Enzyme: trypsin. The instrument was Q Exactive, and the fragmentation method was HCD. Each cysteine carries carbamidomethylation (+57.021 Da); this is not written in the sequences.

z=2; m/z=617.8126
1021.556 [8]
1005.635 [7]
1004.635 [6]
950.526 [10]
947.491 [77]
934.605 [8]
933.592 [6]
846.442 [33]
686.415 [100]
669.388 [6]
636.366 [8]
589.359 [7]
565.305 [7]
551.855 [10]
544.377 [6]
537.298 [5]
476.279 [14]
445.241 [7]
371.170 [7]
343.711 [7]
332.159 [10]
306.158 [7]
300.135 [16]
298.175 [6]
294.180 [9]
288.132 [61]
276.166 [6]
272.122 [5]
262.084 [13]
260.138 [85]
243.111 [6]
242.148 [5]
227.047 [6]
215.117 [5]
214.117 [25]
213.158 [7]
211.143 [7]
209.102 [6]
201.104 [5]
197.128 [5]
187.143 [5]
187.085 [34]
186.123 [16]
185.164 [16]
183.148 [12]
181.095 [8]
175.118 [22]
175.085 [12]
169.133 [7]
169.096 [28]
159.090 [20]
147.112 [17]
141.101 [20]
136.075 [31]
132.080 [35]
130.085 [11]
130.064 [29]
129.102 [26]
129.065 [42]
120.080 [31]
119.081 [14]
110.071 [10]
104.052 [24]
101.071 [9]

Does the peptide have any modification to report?
Nope.

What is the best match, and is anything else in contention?
TWTCPLTLSR - confident

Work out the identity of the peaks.
159.090,imm(W)
175.118,y1
260.138,a2
288.132,b2
343.711,y6++
371.170,b3-H2O
476.279,y4
589.359,y5
669.388,y6-NH3
686.415,y6
846.442,y7
947.491,y8

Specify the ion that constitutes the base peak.
m/z 686.415 is identified as y6, representing the last 6 residues (PLTLSR), charge 1+.

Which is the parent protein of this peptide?
Protein transport protein SEC23 (DASC09_030670, A0AAV5QLT3, Saccharomycopsis crataegensis), residues 81 to 90.